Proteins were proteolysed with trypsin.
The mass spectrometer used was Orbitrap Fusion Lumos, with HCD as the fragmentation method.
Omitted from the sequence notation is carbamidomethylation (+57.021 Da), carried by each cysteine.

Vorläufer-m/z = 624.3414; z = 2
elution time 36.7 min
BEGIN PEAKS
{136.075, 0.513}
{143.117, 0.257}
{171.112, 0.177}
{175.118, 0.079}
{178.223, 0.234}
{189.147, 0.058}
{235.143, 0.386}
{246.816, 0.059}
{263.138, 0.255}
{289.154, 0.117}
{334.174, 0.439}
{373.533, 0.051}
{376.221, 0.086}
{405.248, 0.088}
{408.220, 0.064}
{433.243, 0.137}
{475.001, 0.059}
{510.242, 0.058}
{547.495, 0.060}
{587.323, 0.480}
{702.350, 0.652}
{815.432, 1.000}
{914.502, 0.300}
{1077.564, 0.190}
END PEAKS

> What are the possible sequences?
AVYVLDGQNLR
Conf.: 99%

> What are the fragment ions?
136.075  imm. Y
143.117  a_2
171.112  b_2
175.118  y_1
235.143  internal VY-CO
263.138  internal VY
334.174  b_3
376.221  internal YVL
405.248  a_4
408.220  y_7^2+
433.243  b_4
587.323  y_5
702.350  y_6
815.432  y_7
914.502  y_8
1077.564  y_9

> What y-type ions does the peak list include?
y1, y5, y6, y7, y8 and y9.

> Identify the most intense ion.
The signal at m/z 815.432 corresponds to y_7, namely the last 7 residues (LDGQNLR), charge 1+.

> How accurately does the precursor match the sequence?
Theoretical m/z = 624.3408, thus error = +1.0 ppm.

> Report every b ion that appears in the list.
b2, b3 and b4.